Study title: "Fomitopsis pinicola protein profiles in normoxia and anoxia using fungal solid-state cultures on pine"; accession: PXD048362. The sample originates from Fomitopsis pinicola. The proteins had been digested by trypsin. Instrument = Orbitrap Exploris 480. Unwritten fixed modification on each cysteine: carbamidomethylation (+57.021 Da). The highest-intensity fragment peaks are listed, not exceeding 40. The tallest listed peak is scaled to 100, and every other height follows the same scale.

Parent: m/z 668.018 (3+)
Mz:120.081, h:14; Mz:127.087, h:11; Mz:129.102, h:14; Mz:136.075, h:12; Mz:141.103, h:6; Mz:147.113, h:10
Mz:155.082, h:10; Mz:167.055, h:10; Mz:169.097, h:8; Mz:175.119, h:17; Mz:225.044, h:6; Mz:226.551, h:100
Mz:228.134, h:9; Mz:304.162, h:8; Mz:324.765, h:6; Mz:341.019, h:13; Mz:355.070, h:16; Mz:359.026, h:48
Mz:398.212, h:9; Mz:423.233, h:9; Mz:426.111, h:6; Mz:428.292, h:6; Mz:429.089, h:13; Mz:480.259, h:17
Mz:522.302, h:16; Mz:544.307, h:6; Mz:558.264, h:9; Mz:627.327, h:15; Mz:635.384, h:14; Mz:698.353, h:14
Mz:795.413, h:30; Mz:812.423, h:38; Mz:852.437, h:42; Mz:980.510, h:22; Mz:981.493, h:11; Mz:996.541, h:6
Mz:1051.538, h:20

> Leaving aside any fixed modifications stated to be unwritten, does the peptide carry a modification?
None to report.

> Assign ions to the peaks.
120.081,Imm-F
175.119,y1
228.134,internal AVG
398.212,y7^2
423.233,b4
480.259,y4
522.302,b5
627.327,y5
635.384,b6
698.353,y6
795.413,y7
852.437,y8
980.510,b9
1051.538,b10

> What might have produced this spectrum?
ALTHVIETDAVGPAFGTFR [99%]